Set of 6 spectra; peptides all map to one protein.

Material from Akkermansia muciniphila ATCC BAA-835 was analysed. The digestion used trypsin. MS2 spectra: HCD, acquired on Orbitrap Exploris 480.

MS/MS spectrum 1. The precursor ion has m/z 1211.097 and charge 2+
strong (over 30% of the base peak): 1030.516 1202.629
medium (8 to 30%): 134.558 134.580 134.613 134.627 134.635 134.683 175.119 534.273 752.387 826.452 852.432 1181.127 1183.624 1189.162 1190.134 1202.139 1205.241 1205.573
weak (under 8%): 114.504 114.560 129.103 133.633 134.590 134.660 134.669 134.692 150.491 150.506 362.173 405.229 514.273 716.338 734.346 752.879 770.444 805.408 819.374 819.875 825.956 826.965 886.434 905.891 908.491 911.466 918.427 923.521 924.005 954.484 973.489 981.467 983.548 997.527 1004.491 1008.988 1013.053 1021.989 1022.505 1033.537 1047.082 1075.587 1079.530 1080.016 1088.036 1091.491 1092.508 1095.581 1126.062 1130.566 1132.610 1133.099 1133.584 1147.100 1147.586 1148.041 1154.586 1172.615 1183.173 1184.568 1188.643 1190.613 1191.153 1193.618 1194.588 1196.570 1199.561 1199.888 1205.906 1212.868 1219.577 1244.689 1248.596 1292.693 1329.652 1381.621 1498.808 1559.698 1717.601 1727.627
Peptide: VFDVQEAEKRQSQAAAEEVMR
How sure: 0.99
Annotation: {"y1": 175.119, "b3": 362.173, "y3": 405.229, "y4": 534.273, "y6-H2O": 716.338, "y6": 734.346, "y13^2+": 752.387, "y15^2+": 852.432, "b8": 918.427, "y9": 1004.491, "b18^2+": 1008.988, "y18-NH3^2+": 1021.989, "y18^2+": 1030.516, "y19-NH3^2+": 1079.530, "y19^2+": 1088.036, "b10": 1202.629, "y11": 1219.577}

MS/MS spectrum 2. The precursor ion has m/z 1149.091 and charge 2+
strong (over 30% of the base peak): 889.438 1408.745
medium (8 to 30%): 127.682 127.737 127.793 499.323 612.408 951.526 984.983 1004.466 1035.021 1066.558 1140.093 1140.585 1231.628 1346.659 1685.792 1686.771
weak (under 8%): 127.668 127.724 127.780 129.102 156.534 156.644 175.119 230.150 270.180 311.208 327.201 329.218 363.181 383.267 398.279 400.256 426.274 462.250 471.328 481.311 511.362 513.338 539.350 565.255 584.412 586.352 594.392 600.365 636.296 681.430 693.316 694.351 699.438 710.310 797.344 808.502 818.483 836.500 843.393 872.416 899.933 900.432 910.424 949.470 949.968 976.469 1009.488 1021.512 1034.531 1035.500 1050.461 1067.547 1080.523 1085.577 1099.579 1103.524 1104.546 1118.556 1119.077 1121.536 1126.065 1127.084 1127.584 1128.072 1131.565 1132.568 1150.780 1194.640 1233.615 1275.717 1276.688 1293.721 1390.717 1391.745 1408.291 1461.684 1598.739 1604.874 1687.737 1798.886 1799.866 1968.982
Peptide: TKVAVISHDDKVDPVGACVGMR
How sure: 0.99
Annotation: {"y1": 175.119, "b2": 230.150, "internal-VAV": 270.180, "b3-H2O": 311.208, "b3": 329.218, "y3": 363.181, "internal-VAVI": 383.267, "internal-KVAV": 398.279, "b4": 400.256, "y4": 462.250, "a5": 471.328, "b5-H2O": 481.311, "b5": 499.323, "y5": 565.255, "a6": 584.412, "b6-H2O": 594.392, "b6": 612.408, "y6": 636.296, "b7-H2O": 681.430, "y7": 693.316, "b7": 699.438, "a8": 808.502, "b8-H2O": 818.483, "b8": 836.500, "y16^2+": 843.393, "y9-NH3": 872.416, "y9": 889.438, "y17^2+": 899.933, "y17^2+ M+1": 900.432, "y18^2+": 949.470, "y18^2+ M+1": 949.968, "b9": 951.526, "y19-NH3^2+": 976.469, "y19^2+": 984.983, "y10": 1004.466, "y20^2+": 1034.531, "b10": 1066.558, "y11": 1103.524, "precursor-H2O^2+": 1140.093, "precursor-NH3^2+": 1140.585, "b11": 1194.640, "y12": 1231.628, "b12-H2O": 1275.717, "b12-NH3": 1276.688, "b12": 1293.721, "y13": 1346.659, "b13-H2O": 1390.717, "b13": 1408.745, "y14": 1461.684, "y15": 1598.739, "b15": 1604.874, "y16": 1685.792, "y19": 1968.982}

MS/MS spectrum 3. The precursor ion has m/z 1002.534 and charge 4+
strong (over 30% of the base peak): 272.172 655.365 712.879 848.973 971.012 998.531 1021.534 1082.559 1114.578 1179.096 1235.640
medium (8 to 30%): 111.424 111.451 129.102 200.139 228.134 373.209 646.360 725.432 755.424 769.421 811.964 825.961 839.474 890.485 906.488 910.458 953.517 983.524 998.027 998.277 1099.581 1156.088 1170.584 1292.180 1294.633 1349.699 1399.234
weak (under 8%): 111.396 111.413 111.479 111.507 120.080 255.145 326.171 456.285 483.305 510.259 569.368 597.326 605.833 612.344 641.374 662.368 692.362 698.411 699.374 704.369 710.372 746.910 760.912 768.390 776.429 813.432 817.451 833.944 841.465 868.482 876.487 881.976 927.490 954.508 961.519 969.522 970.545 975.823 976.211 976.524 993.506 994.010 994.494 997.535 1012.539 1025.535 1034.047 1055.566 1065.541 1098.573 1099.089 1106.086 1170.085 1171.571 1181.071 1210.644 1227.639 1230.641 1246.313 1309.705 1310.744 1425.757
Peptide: NIVRELNNEKVDILEWTEDPVTFVREALSPVEPR
How sure: 0.99
Annotation: {"immonium F": 120.080, "a2": 200.139, "b2": 228.134, "y2-NH3": 255.145, "y2": 272.172, "internal-PVE": 326.171, "internal-KVDI": 456.285, "b4": 483.305, "b10^2+": 605.833, "b5": 612.344, "b11-H2O^2+": 646.360, "b11^2+": 655.365, "b12-NH3^2+": 704.369, "b12^2+": 712.879, "b6": 725.432, "b13-NH3^2+": 760.912, "b13^2+": 769.421, "b14-NH3^2+": 817.451, "b14^2+": 825.961, "b7": 839.474, "y15^2+": 848.973, "y8": 868.482, "b15-NH3^2+": 881.976, "b15^2+": 890.485, "y16^2+": 906.488, "b8": 953.517, "y17^2+": 971.012, "b16^2+": 983.524, "y9": 997.535, "precursor-H2O^4+": 998.027, "precursor-NH3^4+": 998.277, "precursor-NH3^4+ M+1": 998.531, "y18-H2O^2+": 1012.539, "y18^2+": 1021.534, "b17-NH3^2+": 1025.535, "b17^2+": 1034.047, "b9-NH3": 1065.541, "b9": 1082.559, "b18^2+": 1098.573, "y19^2+": 1114.578, "b19^2+": 1156.088, "y20-H2O^2+": 1170.085, "y20-NH3^2+": 1170.584, "y20^2+": 1179.096, "b10": 1210.644, "y31^3+": 1227.639, "y21^2+": 1235.640, "y22^2+": 1292.180, "y23^2+": 1349.699, "y24^2+": 1399.234}

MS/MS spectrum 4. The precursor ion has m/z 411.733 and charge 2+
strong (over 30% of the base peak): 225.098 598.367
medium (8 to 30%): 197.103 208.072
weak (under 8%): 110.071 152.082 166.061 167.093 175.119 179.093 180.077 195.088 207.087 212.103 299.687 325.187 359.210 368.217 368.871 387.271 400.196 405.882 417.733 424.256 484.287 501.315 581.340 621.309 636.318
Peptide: SHPNLVR
How sure: 0.99
Annotation: {"immonium H": 110.071, "y1": 175.119, "a2": 197.103, "b2-H2O": 207.087, "internal-PN": 212.103, "b2": 225.098, "y5^2+": 299.687, "internal-PNL": 325.187, "y6^2+": 368.217, "y3": 387.271, "internal-PNLV": 424.256, "y4-NH3": 484.287, "y4": 501.315, "y5-NH3": 581.340, "y5": 598.367}

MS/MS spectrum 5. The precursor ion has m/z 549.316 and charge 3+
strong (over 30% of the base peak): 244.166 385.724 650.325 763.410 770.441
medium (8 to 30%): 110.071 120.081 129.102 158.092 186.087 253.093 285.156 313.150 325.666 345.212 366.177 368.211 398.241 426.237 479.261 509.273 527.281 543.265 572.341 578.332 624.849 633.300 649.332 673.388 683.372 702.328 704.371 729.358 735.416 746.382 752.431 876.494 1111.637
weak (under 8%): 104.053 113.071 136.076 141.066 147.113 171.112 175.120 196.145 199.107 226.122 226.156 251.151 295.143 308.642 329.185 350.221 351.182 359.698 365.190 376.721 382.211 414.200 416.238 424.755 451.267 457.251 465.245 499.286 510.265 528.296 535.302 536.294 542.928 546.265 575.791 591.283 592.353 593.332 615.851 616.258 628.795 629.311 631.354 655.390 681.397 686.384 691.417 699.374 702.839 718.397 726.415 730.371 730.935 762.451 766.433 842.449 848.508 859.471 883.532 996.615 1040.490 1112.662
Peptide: NAVLHDLLPTNITPK
How sure: 0.99
Annotation: {"immonium H": 110.071, "y1-H2O": 129.102, "y1": 147.113, "a2": 158.092, "internal-AV": 171.112, "b2": 186.087, "internal-PT": 199.107, "y2-H2O": 226.156, "y2": 244.166, "internal-LH": 251.151, "internal-HD": 253.093, "b3": 285.156, "internal-PTN-H2O": 295.143, "internal-PTN": 313.150, "b6^2+": 325.666, "internal-TNI": 329.185, "y3": 345.212, "internal-VLH": 350.221, "internal-LHD": 366.177, "y7-H2O^2+": 376.721, "b7^2+": 382.211, "y7^2+": 385.724, "b4": 398.241, "internal-LPTN": 426.237, "internal-VLHD": 465.245, "internal-LHDL": 479.261, "internal-PTNIT": 527.281, "b5": 535.302, "y5": 572.341, "y11-H2O^2+": 615.851, "y11^2+": 624.849, "b6-NH3": 633.300, "b6": 650.325, "y6": 673.388, "y12^2+": 681.397, "a7": 735.416, "b7-NH3": 746.382, "y7-H2O": 752.431, "b7": 763.410, "y7": 770.441, "b8-NH3": 859.471, "b8": 876.494, "y8": 883.532, "y9": 996.615, "y10": 1111.637}

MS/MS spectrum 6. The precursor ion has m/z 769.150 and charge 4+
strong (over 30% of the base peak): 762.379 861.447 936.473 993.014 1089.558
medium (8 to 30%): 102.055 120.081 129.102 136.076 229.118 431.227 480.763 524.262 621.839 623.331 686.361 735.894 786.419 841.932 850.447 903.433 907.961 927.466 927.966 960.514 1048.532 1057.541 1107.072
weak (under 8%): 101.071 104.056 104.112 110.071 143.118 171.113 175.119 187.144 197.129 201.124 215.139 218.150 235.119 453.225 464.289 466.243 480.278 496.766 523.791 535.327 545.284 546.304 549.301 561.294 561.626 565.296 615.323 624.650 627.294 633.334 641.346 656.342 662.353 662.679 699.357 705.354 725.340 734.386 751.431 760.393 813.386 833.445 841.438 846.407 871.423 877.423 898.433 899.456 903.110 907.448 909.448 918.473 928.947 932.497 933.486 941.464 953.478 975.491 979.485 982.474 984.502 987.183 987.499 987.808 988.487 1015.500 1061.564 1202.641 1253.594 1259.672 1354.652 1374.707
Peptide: RLFESEVVEIGDQTVEIHGIAREAGYR
How sure: 0.99
Annotation: {"immonium Q": 101.071, "immonium E": 102.055, "immonium H": 110.071, "immonium F": 120.081, "immonium Y": 136.076, "internal-IG-CO": 143.118, "internal-IG": 171.113, "y1": 175.119, "internal-TV": 201.124, "internal-EV": 229.118, "b7^2+": 431.227, "y4": 466.243, "b8^2+": 480.763, "y9^2+": 496.766, "b9^2+": 545.284, "b4": 546.304, "y10^2+": 565.296, "b5-H2O": 615.323, "y11^2+": 621.839, "y17^3+": 624.650, "b5": 633.334, "y12^2+": 686.361, "y19^3+": 705.354, "a6": 734.386, "y13^2+": 735.894, "b6": 762.379, "y14^2+": 786.419, "y15-H2O^2+": 841.438, "y15-NH3^2+": 841.932, "y15^2+": 850.447, "b7": 861.447, "y16-NH3^2+": 899.456, "b16-H2O^2+": 907.448, "y16^2+": 907.961, "y8-NH3": 918.473, "y17-H2O^2+": 927.466, "y17-NH3^2+": 927.966, "y17^2+": 936.473, "b8": 960.514, "y18-NH3^2+": 984.502, "y18^2+": 993.014, "y19-H2O^2+": 1048.532, "y19^2+": 1057.541, "a9": 1061.564, "b9": 1089.558, "y20^2+": 1107.072, "b10": 1202.641, "b11": 1259.672}

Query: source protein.
Transcription termination/antitermination protein NusA (nusA, B2UQQ4).

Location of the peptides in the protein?
NAVLHDLLPTNITPK (91-105), SHPNLVR (204-210), RLFESEVVEIGDQTVEIHGIAREAGYR (211-237), TKVAVISHDDKVDPVGACVGMR (238-259), NIVRELNNEKVDILEWTEDPVTFVREALSPVEPR (265-298), VFDVQEAEKRQSQAAAEEVMR (345-365).

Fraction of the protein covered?
Coverage by residue: 126 of 431 (29%).